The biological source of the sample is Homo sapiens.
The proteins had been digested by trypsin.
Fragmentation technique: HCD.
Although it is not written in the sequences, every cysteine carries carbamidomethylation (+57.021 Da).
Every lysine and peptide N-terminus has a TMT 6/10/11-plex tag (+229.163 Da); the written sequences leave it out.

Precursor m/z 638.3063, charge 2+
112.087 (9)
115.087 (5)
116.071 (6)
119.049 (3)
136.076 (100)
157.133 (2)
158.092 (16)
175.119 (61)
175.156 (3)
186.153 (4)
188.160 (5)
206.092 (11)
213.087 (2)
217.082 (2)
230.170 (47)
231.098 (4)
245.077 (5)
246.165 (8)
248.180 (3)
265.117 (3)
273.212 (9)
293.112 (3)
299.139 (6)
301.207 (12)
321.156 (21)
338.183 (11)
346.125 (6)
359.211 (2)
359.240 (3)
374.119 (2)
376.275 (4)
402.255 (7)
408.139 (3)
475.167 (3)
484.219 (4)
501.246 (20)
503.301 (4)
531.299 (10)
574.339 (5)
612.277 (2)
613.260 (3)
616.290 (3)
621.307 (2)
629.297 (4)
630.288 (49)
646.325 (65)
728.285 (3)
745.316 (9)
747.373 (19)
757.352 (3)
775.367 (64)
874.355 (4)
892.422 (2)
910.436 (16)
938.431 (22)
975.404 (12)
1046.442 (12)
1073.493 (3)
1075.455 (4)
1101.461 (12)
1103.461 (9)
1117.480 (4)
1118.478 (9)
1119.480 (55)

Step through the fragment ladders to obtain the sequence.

Since the precursor at m/z 638.3063 has charge 2+, its neutral mass is 1274.598 Da.

y ions, from the C-terminus, starting at water plus a proton (19.018):
y1 175.119: +156.101 = R
y2 338.183: +163.064 = Y
y3 501.246: +163.063 = Y
y4 630.288: +129.042 = E
y5 745.316: +115.028 = D
y6 874.355: +129.039 = E
y7 975.404: +101.049 = T
Subtract the last y ion from the whole peptide (MH+): 300.20 = A with the terminal +229.16

Reading from the N-terminal end, the b series starts at a proton (1.007):
b1 301.207: +300.200 = A with the terminal +229.16
b2 402.255: +101.048 = T
b3 531.299: +129.044 = E
b4 646.325: +115.026 = D
b5 775.367: +129.042 = E
b6 938.431: +163.064 = Y
From the last b ion to the whole peptide (MH+, less water): 319.16 = a gap that may be R + Y (this step gives no order)

The match is the peptide ATEDEYYR. Its calculated mass is 1274.598 Da.

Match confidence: 0.99
Fragment matches:
136.076: immonium Y
646.325: b4
775.367: b5
175.119: y1
630.288: y4
230.170: intact tag
938.431: b6
321.156: y2-NH3
501.246: y3
747.373: a5
158.092: y1-NH3
910.436: a6
301.207: b1
975.404: y7
338.183: y2
531.299: b3
112.087: immonium R-NH3
745.316: y5
273.212: a1
402.255: b2
346.125: int TED
245.077: int ED
629.297: prec-H2O²⁺
874.355: y6
484.219: y3-NH3
231.098: int TE
503.301: a3
475.167: int TEDE
757.352: b5-H2O
293.112: int EY
265.117: int EY-CO
613.260: y4-NH3
408.139: int DEY
728.285: y5-NH3
217.082: int ED-CO
213.087: int TE-H2O
612.277: y4-H2O
374.119: int EDE